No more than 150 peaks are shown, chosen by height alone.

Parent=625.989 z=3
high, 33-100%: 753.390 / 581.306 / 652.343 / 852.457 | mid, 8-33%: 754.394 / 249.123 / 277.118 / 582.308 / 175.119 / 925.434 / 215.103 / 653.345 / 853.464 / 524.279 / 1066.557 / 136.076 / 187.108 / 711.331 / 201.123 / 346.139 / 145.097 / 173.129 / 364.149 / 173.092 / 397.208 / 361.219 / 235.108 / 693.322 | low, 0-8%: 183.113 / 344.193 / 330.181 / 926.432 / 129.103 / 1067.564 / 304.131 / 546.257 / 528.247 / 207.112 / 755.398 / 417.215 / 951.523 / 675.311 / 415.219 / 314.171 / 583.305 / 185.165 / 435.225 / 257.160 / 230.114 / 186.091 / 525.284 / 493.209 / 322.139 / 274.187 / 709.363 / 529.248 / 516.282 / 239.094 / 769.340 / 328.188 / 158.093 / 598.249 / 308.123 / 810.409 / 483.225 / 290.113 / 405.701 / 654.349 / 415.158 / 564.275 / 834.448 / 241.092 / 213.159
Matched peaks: 175.12 -> y1 +R, 274.19 -> y2 +V, 361.22 -> y3 +S, 524.28 -> y4 +Y, 581.31 -> y5 +G, 652.34 -> y6 +A, 753.39 -> y7 +T, 852.46 -> y8 +V, 951.52 -> y9 +V, 1066.56 -> y10 +D, 277.12 -> b2 +FE, 364.15 -> b3 +S, 598.25 -> b5 +FS, 711.33 -> b6 +I, 810.41 -> b7 +V, 925.43 -> b8 +D, 158.09 -> y1-NH3, 257.16 -> y2-NH3, 344.19 -> y3-NH3, 564.28 -> y5-NH3, 834.45 -> y8-H2O, 346.14 -> b3-H2O, 493.21 -> b4-H2O, 693.32 -> b6-H2O, 249.12 -> a2, 145.10 -> TA-CO internal, 173.09 -> TA internal, 173.13 -> SI-CO internal, 183.11 -> SI-H2O internal, 185.17 -> IV-CO internal, 187.11 -> SV internal, 201.12 -> SI internal, 207.11 -> SF-CO internal, 213.16 -> IV internal, 215.10 -> VD internal, 230.11 -> TAG internal, 235.11 -> SF internal, 290.11 -> GYS-H2O internal, 304.13 -> SFS-H2O internal, 308.12 -> GYS internal, 314.17 -> VDV internal, 322.14 -> SFS internal, 328.19 -> IVD internal, 415.22 -> SIVD internal, 435.23 -> SFSI internal, 136.08 -> imm Y, 525.28 -> y4 isotope, 582.31 -> y5 isotope, 653.35 -> y6 isotope, 654.35 -> y6 2nd isotope, 754.39 -> y7 isotope, 755.40 -> y7 2nd isotope, 853.46 -> y8 isotope, 926.43 -> b8 isotope, 1067.56 -> y10 isotope
First choice: FESFSIVDVVTAGYSVR
Certainty: confident, 99%
Alternative assignments: n/a
PTMs: none | Formula: C86H130N20O27 | Theoretical neutral mass: 1874.9414 Da | Matched intensity: 91% | Backbone bonds with an ion: 14 of 16 | Species: Dreissena polymorpha | Observed mass: 1874.945 Da | Order not fixed by the main ion series: F1-E2, F4-S5

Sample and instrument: The material is from Dreissena polymorpha. The proteins had been digested by trypsin. Measurements were performed with Q Exactive HF as the instrument.